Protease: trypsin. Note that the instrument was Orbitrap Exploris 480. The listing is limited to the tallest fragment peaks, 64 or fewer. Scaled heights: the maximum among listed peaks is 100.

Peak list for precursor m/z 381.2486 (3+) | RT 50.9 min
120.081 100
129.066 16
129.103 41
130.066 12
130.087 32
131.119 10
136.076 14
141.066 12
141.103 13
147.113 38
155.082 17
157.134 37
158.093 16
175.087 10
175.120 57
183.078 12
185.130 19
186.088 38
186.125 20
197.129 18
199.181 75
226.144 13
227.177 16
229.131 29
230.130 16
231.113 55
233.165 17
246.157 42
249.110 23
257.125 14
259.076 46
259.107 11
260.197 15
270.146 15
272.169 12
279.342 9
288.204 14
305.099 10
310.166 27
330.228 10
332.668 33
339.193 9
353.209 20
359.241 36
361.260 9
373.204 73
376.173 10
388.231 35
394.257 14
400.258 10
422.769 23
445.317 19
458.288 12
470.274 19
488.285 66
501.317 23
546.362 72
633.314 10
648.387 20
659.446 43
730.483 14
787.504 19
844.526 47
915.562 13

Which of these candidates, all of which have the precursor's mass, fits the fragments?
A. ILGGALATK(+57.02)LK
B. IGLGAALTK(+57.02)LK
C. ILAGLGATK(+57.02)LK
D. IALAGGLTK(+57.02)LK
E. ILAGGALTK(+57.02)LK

Answer: E

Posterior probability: 90%
Identified fragments: a2 (199.181); y4 (546.362); y8 (844.526); y5 (659.446); y1-H2O (129.103); AGG internal (186.088); y1 (147.113); y1-NH3 (130.087); y8^2 (422.769); y3 (445.317); y7 (787.504); b2 (227.177); y2 (260.197); AGGA internal (257.125); y6 (730.483); y7^2 (394.257); y9 (915.562); y9^2 (458.288); LTK(+57.02) internal (400.258); y5^2 (330.228)